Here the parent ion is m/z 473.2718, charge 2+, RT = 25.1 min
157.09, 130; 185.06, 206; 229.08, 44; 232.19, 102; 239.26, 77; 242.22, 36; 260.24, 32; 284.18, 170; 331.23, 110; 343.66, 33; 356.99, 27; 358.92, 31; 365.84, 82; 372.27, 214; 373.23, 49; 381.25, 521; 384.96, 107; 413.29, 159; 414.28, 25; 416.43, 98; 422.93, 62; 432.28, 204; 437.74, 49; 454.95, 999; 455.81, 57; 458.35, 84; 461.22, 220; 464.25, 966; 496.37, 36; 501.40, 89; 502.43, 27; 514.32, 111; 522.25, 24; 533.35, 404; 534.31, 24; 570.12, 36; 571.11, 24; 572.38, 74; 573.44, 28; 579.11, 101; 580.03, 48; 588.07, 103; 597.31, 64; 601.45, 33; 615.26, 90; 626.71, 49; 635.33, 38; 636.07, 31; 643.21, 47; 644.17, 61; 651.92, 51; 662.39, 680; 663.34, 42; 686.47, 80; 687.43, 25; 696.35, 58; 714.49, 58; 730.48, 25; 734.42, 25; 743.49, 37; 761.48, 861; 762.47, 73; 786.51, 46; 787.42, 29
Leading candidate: ALVETTVGR
Confidence in the match: high, 99%
Runners-up: -
Elemental formula: C40H72N12O14; Calculated mass: 944.5291 Da; Bond coverage: 6 of 8; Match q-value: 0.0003; Measured neutral mass: 944.529 Da; Residues whose order the peaks leave open: A1-L2, G8-R9
Peaks accounted for: prec-H2O 2+ = 464.25; y7 = 761.48; y6 = 662.39; y7 2+ = 381.25; y5 = 533.35; y7-H2O 2+ = 372.27; b2 = 185.06; y4 = 432.28; b3 = 284.18; b4 = 413.29; y1-H2O or a2 = 157.09; b5 = 514.32; y3 = 331.23; y2 = 232.19; b6 = 615.26; a7 = 686.47; y7 isotope = 762.47; b6-H2O = 597.31; b7 = 714.49; b7-H2O = 696.35; y6 isotope = 663.34; b5-H2O = 496.37; y5 isotope = 534.31

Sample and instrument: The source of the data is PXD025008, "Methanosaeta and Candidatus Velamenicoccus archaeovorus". Sample details: run type: fraction series; organism: Methanosaeta and Candidatus Velamenicoccus archaeovorus (enrichment culture); material: cells; medium: methanogenic medium with limonene as carbon source; fraction: gel slice 02. For digestion, trypsin was used. Precursors were fragmented using CID; instrument: LTQ Orbitrap Velos. Expect fragment mass errors of up to 0.5 m/z.